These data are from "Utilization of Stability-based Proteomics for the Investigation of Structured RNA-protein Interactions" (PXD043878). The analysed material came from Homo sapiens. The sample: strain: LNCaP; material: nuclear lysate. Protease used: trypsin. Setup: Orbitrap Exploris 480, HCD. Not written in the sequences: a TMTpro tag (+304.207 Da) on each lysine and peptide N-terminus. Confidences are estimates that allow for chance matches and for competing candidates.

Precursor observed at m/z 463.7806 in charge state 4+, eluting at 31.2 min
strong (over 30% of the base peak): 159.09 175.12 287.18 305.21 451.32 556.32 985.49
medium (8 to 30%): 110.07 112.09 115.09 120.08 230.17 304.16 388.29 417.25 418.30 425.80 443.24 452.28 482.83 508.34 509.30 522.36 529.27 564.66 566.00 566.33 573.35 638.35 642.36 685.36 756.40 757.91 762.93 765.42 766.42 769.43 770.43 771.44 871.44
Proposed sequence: LKNWEIRER [99%]
Modifications: only the fixed ones
Formula: C71[13C]14H140N20[15N]4O21
Explained intensity: 53%
Bonds covered: 6 of 8
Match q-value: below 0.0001
From protein: RNA-binding protein 25 (RBM25, P49756)
Position in protein: 461-469
Organism: Homo sapiens
Interpreted peaks: 112.09 (imm(R-NH3)); 159.09 (imm(W)); 175.12 (y(1)); 287.18 (y(4)^2); 304.16 (y(2)); 305.21 (cleaved tag); 418.30 (b(1)); 425.80 (b(2)^2); 443.24 (y(3)-NH3); 482.83 (b(3)^2); 556.32 (y(4)-NH3); 573.35 (y(4)); 685.36 (y(5)-NH3); 871.44 (y(6)-NH3); 985.49 (y(7)-NH3)